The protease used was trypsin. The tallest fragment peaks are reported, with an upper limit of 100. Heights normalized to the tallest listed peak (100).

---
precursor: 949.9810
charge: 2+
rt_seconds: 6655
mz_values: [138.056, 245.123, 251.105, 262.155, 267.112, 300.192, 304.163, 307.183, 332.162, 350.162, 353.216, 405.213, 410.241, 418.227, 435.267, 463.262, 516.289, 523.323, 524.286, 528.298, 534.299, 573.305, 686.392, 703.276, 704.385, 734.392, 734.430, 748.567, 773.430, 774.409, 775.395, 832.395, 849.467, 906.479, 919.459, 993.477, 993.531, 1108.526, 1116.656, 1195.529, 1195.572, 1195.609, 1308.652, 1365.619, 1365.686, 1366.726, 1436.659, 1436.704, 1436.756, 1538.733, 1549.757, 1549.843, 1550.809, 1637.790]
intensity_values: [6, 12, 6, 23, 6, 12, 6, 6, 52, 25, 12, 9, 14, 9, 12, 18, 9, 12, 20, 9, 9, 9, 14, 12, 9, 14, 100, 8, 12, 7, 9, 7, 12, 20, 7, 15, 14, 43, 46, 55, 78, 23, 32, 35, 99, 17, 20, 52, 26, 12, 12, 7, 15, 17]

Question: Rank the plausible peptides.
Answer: YSVLAGLSDSGDPIYVSR
Conf.: confident
Next best: none close

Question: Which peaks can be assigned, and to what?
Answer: y2-NH3 = 245.12, b2 = 251.11, y2 = 262.16, internal SVL = 300.19, b3-H2O = 332.16, b4 = 463.26, b5-H2O = 516.29, y4 = 524.29, b5 = 534.30, b6-H2O = 573.31, b7-H2O = 686.39, b7 = 704.39, y6 = 734.43, b8-H2O = 773.43, y15^2 = 775.40, y7 = 849.47, y8 = 906.48, b10 = 993.48, y10 = 1108.53, y11 = 1195.57, y12 = 1308.65, y13 = 1365.69, y14 = 1436.70, b15 = 1538.73, y15 = 1549.76, b16 = 1637.79

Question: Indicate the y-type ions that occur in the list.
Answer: y2, y4, y6, y7, y8, y10, y11, y12, y13, y14 and y15.

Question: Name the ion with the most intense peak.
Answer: Ion y6 is the peak at m/z 734.430: the last 6 residues (PIYVSR), charge 1+.